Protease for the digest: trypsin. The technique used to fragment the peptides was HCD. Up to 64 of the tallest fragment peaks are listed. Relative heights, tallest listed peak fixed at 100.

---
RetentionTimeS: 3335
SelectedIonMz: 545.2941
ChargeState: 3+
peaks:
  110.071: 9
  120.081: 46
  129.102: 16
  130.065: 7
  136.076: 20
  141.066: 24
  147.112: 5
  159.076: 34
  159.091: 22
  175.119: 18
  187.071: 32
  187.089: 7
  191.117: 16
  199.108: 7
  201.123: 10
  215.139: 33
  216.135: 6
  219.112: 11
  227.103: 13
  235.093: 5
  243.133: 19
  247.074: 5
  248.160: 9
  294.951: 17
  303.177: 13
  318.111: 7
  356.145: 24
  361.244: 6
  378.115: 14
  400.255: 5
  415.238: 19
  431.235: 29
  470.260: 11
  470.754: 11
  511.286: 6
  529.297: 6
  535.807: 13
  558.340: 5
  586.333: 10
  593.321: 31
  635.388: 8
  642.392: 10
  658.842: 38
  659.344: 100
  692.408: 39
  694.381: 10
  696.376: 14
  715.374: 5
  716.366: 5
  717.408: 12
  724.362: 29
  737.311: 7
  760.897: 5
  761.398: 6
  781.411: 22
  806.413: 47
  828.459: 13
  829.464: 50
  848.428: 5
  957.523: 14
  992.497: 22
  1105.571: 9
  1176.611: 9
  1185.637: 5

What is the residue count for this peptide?
13 residues long.

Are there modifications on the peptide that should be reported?
No, none to report.

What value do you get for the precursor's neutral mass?
(m/z − 1.00728) × 3 = 1632.860 Da.

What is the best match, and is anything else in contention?
LESKALWFDLQQR
Confidence in the match: 0.99

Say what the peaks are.
175.119: y1, 303.177: y2, 431.235: y3, 659.344: y5, 806.413: y6, 992.497: y7, 1105.571: y8, 1176.611: y9, 696.376: y11^2, 760.897: y12^2, 243.133: b2, 529.297: b5, 828.459: b7, 511.286: b5-H2O, 957.523: b8-H2O, 1185.637: b10-H2O, 593.321: b10-H2O^2, 215.139: a2, 216.135: int. SK, 400.255: int. SKAL, 120.081: Imm-F, 159.091: Imm-W, 761.398: y12^2 iso1

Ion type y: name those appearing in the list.
y1, y2, y3, y5, y6, y7, y8, y9, y11 and y12.

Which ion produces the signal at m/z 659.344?
The signal at m/z 659.344 is annotated y5: the last 5 residues (DLQQR), charge 1+.

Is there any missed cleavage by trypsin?
1, on the C-terminal side of K4.

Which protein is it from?
N-terminal EF-hand calcium-binding protein 2 (NECAB2, Q7Z6G3), residues 262 to 274.